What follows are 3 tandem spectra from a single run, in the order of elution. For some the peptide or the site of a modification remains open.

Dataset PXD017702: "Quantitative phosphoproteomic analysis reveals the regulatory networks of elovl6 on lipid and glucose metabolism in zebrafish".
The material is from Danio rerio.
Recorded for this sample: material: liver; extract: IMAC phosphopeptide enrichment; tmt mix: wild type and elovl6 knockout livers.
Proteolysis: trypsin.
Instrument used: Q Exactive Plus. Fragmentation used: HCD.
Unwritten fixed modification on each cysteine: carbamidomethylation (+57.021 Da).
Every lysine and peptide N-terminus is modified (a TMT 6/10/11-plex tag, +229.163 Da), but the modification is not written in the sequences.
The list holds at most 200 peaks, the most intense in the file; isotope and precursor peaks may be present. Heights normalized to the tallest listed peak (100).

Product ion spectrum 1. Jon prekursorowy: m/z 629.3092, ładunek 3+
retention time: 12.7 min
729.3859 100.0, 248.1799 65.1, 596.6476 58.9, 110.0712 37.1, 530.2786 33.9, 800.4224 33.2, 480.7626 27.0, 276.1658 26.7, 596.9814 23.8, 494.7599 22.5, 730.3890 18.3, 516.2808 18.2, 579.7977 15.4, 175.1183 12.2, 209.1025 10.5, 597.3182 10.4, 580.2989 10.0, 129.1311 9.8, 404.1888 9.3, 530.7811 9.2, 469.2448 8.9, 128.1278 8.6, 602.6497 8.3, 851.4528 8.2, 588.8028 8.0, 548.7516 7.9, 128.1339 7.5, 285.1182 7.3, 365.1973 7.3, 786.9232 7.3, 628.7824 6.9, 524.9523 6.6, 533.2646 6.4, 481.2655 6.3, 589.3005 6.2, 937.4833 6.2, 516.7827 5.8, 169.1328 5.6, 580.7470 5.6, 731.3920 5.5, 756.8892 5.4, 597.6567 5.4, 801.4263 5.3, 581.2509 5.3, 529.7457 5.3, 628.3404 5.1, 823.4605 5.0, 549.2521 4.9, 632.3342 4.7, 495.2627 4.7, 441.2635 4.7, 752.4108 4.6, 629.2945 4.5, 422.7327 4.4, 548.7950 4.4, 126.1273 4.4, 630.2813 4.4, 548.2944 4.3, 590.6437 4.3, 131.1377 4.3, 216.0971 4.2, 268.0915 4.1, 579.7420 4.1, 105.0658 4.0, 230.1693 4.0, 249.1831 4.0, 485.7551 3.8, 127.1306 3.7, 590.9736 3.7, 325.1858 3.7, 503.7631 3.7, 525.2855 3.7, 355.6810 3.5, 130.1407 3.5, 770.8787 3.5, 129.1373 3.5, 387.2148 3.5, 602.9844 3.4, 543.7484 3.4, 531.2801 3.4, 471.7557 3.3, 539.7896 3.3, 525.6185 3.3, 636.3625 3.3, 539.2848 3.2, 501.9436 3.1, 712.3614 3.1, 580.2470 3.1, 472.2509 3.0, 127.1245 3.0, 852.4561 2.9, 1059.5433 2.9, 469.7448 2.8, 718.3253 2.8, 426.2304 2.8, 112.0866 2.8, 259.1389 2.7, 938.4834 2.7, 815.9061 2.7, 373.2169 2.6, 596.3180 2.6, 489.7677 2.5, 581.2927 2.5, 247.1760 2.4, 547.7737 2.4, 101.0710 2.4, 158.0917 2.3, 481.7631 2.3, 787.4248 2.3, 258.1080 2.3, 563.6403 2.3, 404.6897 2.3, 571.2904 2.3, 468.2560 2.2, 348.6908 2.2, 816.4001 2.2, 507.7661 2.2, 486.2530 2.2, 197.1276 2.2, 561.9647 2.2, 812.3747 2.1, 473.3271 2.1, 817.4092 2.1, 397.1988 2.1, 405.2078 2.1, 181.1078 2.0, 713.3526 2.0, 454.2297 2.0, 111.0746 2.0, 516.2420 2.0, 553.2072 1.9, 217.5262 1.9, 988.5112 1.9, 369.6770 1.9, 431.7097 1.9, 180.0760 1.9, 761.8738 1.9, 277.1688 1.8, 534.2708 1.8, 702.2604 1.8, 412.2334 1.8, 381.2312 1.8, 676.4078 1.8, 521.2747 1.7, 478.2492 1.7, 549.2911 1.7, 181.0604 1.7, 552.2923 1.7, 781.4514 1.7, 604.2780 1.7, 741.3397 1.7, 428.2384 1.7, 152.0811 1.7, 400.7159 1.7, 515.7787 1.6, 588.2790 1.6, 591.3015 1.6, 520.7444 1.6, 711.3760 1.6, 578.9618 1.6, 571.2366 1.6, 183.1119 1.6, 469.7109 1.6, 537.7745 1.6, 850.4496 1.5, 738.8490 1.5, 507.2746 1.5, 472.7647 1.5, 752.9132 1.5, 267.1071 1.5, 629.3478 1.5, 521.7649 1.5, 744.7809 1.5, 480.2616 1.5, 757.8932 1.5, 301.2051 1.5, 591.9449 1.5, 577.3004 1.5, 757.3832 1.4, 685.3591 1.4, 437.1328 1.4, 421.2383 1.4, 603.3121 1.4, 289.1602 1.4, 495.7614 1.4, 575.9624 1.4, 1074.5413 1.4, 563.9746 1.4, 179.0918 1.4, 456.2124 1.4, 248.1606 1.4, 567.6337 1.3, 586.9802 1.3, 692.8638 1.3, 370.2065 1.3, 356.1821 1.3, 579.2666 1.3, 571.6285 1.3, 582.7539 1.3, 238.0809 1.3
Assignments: 175.1183 y1; 276.1658 y2; 405.2078 y3; 533.2646 y4; 632.3342 y5; 729.3859 y6; 365.1973 y6²⁺; 800.4224 y7; 400.7159 y7²⁺; 937.4833 y8; 469.2448 y8²⁺; 1074.5413 y9; 537.7745 y9²⁺; 581.2927 y10²⁺; 812.3747 b5; 543.7484 b7²⁺; 579.2666 b8²⁺; 158.0917 y1-NH3; 259.1389 y2-NH3; 516.2420 y4-NH3; 711.3760 y6-H2O; 712.3614 y6-NH3; 851.4528 b6-H3PO4; 426.2304 b6-H3PO4²⁺; 988.5112 b7-H3PO4; 494.7599 b7-H3PO4²⁺; 1059.5433 b8-H3PO4; 530.2786 b8-H3PO4²⁺; 756.8892 b12-H3PO4²⁺; 596.6476 prec-H3PO4³⁺; 169.1328 internal PV-CO; 181.1078 internal HA-CO; 197.1276 internal PV; 209.1025 internal HA; 216.0971 internal QS; 258.1080 internal QE; 325.1858 internal PVQ; 454.2297 internal PVQE; 101.0710 immonium Q; 110.0712 immonium H; 112.0866 immonium R-NH3; 230.1693 tag ion; 126.1273 reporter; 127.1245 reporter; 127.1306 reporter; 128.1278 reporter; 128.1339 reporter; 129.1311 reporter; 129.1373 reporter; 130.1407 reporter; 131.1377 reporter; 111.0746 immonium H isotope; 277.1688 y2 isotope; 469.7448 y8²⁺ isotope; 495.2627 b7-H3PO4²⁺ isotope; 495.7614 b7-H3PO4²⁺ 2nd isotope; 530.7811 b8-H3PO4²⁺ isotope; 531.2801 b8-H3PO4²⁺ 2nd isotope; 534.2708 y4 isotope; 596.9814 prec-H3PO4³⁺ isotope; 597.3182 prec-H3PO4³⁺ 2nd isotope; 597.6567 prec-H3PO4³⁺ 3rd isotope; 730.3890 y6 isotope; 731.3920 y6 2nd isotope; 801.4263 y7 isotope; 852.4561 b6-H3PO4 isotope; 938.4834 y8 isotope
Ranking:
#1 S[Phospho]QSLSHHAPVQETR, favoured, 65%
#2 SQS[Phospho]LSHHAPVQETR, outside chance, 20%
#3 SQSLS[Phospho]HHAPVQETR, outside chance, 10%
The fragments leave the site open.

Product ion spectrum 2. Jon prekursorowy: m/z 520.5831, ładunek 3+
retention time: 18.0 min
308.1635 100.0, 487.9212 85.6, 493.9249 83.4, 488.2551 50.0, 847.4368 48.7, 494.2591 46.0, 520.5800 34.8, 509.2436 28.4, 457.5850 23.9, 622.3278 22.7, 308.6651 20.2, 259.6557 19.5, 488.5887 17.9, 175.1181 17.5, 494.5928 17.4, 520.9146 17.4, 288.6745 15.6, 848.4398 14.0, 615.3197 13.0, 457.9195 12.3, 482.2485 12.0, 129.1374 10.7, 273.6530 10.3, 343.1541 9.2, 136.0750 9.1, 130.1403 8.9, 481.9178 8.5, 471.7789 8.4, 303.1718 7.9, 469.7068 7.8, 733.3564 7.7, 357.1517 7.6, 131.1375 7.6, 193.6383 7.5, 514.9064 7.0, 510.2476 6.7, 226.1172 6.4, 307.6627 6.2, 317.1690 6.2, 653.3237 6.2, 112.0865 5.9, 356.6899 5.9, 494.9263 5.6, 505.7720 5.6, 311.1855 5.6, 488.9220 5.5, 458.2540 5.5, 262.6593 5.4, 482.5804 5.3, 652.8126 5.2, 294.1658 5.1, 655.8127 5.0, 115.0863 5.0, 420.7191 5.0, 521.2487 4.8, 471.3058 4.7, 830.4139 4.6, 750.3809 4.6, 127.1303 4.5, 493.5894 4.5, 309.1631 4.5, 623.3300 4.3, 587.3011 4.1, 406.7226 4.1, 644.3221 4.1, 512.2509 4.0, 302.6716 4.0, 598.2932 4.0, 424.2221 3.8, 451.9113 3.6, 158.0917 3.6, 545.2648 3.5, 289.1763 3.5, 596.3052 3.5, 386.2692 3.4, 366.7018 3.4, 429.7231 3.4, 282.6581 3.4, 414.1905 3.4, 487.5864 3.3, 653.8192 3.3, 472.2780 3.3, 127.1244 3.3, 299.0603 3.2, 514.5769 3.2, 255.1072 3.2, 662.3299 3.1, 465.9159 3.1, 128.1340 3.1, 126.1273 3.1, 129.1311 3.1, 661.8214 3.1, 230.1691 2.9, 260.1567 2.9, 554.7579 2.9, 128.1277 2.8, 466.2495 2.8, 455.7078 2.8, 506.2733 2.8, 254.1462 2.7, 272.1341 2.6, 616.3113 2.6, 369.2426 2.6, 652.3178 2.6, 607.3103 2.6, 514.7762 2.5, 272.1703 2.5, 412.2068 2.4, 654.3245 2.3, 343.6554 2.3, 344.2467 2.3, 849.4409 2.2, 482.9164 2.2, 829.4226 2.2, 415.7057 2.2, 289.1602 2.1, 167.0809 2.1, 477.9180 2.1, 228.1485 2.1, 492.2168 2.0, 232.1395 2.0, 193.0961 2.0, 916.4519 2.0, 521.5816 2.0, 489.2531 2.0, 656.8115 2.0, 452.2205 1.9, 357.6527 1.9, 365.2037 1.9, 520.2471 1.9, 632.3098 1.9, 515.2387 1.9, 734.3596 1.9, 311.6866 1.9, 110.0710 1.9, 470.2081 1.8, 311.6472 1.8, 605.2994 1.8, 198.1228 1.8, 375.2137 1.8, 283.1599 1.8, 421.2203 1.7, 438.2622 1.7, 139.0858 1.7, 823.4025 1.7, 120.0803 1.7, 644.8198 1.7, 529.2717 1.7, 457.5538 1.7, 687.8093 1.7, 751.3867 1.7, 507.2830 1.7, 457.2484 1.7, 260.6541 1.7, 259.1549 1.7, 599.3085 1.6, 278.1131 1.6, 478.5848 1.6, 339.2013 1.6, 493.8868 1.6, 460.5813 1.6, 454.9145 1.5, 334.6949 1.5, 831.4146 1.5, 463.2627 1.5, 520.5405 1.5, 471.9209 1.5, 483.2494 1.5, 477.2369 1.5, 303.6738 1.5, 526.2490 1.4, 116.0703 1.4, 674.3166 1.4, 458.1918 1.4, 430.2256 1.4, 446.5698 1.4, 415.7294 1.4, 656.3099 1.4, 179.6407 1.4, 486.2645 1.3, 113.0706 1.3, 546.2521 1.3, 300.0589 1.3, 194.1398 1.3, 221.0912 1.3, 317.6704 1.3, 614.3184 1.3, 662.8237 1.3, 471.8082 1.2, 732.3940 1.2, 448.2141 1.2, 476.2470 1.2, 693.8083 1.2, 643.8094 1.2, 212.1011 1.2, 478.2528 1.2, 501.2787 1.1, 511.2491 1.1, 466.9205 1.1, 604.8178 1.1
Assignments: 175.1181 y1; 289.1602 y2; 452.2205 y3; 509.2436 y4; 622.3278 y5; 750.3809 y6; 847.4368 y7; 424.2221 y7²⁺; 386.2692 b1; 193.6383 b1²⁺; 273.6530 b2²⁺; 357.1517 b3²⁺; 469.7068 b5²⁺; 526.2490 b6²⁺; 554.7579 b7²⁺; 158.0917 y1-NH3; 272.1341 y2-NH3; 492.2168 y4-NH3; 605.2994 y5-NH3; 733.3564 y6-NH3; 830.4139 y7-NH3; 415.7057 y7-NH3²⁺; 916.4519 y8-H3PO4; 529.2717 b2-NH3; 615.3197 b3-H3PO4; 308.1635 b3-H3PO4²⁺; 356.6899 b4-H3PO4²⁺; 420.7191 b5-H3PO4²⁺; 505.7720 b7-H3PO4²⁺; 587.3011 b8-H3PO4²⁺; 644.3221 b9-H3PO4²⁺; 487.9212 prec-H3PO4³⁺; 514.5769 prec-H2O³⁺; 514.9064 prec-NH3³⁺; 520.5800 prec³⁺; 193.0961 internal GY-CO; 198.1228 internal PQ-CO; 221.0912 internal GY; 226.1172 internal PQ; 278.1131 internal YN; 339.2013 internal PQL; 448.2141 internal LGYN; 112.0865 immonium R-NH3; 136.0750 immonium Y; 230.1691 tag ion; 126.1273 reporter; 127.1244 reporter; 127.1303 reporter; 128.1277 reporter; 128.1340 reporter; 129.1311 reporter; 129.1374 reporter; 130.1403 reporter; 131.1375 reporter; 194.1398 b1²⁺ isotope; 308.6651 b3-H3PO4²⁺ isotope; 357.6527 b3²⁺ isotope; 421.2203 b5-H3PO4²⁺ isotope; 470.2081 b5²⁺ isotope; 488.2551 prec-H3PO4³⁺ isotope; 488.5887 prec-H3PO4³⁺ 2nd isotope; 488.9220 prec-H3PO4³⁺ 3rd isotope; 506.2733 b7-H3PO4²⁺ isotope; 510.2476 y4 isotope; 511.2491 y4 2nd isotope; 515.2387 prec-NH3³⁺ isotope; 520.9146 prec³⁺ isotope; 521.2487 prec³⁺ 2nd isotope; 521.5816 prec³⁺ 3rd isotope; 623.3300 y5 isotope; 644.8198 b9-H3PO4²⁺ isotope; 734.3596 y6-NH3 isotope; 751.3867 y6 isotope; 831.4146 y7-NH3 isotope; 848.4398 y7 isotope; 849.4409 y7 2nd isotope
Ranking:
#1 RCS[Phospho]PQLGYNR, secure, 99%
PTMs: phosphorylation on S3
Monoisotopic mass: 1558.7279 Da
Explained intensity: 57%

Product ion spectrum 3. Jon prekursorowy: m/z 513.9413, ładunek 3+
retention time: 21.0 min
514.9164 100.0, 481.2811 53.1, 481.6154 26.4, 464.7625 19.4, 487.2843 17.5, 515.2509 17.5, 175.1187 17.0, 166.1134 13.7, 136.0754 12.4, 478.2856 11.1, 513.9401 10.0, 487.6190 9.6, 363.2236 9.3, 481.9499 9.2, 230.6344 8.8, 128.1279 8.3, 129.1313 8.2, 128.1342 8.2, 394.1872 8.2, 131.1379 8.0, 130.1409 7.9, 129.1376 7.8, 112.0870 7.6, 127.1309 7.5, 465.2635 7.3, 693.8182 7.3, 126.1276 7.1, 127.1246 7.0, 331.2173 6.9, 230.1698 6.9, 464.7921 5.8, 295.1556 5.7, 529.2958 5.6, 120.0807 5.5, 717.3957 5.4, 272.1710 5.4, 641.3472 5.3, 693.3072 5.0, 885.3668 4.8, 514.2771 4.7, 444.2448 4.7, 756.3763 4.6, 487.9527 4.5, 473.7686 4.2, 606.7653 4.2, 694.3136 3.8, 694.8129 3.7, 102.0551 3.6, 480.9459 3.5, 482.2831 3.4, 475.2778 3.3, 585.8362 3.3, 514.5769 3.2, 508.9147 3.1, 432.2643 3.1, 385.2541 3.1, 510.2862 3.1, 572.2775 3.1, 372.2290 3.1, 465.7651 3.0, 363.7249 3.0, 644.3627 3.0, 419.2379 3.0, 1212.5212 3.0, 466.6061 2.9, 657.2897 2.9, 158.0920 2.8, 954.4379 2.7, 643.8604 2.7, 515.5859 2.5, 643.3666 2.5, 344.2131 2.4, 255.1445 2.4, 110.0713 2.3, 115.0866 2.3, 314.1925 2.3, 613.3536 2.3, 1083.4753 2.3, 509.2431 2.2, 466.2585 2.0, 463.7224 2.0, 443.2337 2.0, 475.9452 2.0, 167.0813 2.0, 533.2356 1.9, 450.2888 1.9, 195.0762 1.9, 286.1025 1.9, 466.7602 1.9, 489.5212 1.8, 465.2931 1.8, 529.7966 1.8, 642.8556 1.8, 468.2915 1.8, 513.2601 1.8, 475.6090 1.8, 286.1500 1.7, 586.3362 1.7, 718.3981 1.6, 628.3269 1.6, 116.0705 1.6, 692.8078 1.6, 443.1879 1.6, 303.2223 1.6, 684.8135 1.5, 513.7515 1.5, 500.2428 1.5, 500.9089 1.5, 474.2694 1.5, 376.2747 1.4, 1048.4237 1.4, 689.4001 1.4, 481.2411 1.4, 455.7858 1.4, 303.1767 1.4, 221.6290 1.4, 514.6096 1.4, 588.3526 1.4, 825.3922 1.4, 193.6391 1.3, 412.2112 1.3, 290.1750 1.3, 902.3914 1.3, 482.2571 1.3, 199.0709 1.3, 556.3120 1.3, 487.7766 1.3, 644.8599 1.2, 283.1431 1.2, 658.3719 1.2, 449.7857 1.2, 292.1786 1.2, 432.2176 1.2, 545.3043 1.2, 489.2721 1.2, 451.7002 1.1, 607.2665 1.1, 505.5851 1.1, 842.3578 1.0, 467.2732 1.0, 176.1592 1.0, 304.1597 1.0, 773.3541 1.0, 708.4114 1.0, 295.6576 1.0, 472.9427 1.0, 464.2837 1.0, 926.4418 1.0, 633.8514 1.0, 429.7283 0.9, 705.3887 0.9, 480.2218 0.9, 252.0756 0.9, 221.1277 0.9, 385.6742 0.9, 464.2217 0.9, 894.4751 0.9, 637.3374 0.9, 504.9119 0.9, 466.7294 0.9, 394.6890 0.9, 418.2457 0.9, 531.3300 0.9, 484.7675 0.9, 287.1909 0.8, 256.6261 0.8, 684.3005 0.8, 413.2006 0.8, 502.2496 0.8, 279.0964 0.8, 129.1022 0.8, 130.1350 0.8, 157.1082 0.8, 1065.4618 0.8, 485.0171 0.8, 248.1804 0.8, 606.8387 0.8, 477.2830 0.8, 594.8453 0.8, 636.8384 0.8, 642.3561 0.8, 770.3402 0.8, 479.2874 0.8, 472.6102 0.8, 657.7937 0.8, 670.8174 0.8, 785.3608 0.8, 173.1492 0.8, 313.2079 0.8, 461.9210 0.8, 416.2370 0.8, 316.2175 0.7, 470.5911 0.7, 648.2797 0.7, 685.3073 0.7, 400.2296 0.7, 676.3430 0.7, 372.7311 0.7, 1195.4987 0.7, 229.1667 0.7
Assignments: 175.1187 y1; 272.1710 y2; 385.2541 y3; 412.2112 y6²⁺; 331.2173 b1; 432.2643 b2; 531.3300 b3; 588.3526 b4; 717.3957 b5; 487.7766 b7²⁺; 157.1082 y1-H2O; 158.0920 y1-NH3; 255.1445 y2-NH3; 468.2915 y4-H3PO4; 363.2236 y6-H3PO4²⁺; 556.3120 y10-H3PO4²⁺; 529.2958 b8-H3PO4²⁺; 585.8362 b9-H3PO4²⁺; 303.2223 a1; 689.4001 a5; 481.2811 prec-H3PO4³⁺; 513.9401 prec³⁺; 102.0551 immonium E; 112.0870 immonium R-NH3; 230.1698 tag ion; 126.1276 reporter; 127.1246 reporter; 127.1309 reporter; 128.1279 reporter; 128.1342 reporter; 129.1313 reporter; 129.1376 reporter; 130.1350 reporter; 130.1409 reporter; 131.1379 reporter; 363.7249 y6-H3PO4²⁺ isotope; 481.6154 prec-H3PO4³⁺ isotope; 481.9499 prec-H3PO4³⁺ 2nd isotope; 482.2831 prec-H3PO4³⁺ 3rd isotope; 514.2771 prec³⁺ isotope; 514.6096 prec³⁺ 2nd isotope; 529.7966 b8-H3PO4²⁺ isotope; 586.3362 b9-H3PO4²⁺ isotope; 718.3981 b5 isotope
Ranking:
#1 TTVGETRT[Phospho]LPR, probable, 90%
#2 TTVGET[Phospho]RTLPR, outside chance, 5%
The fragments leave the site open.
PTMs: phosphorylation on T8
Monoisotopic mass: 1538.8021 Da
Explained intensity: 37%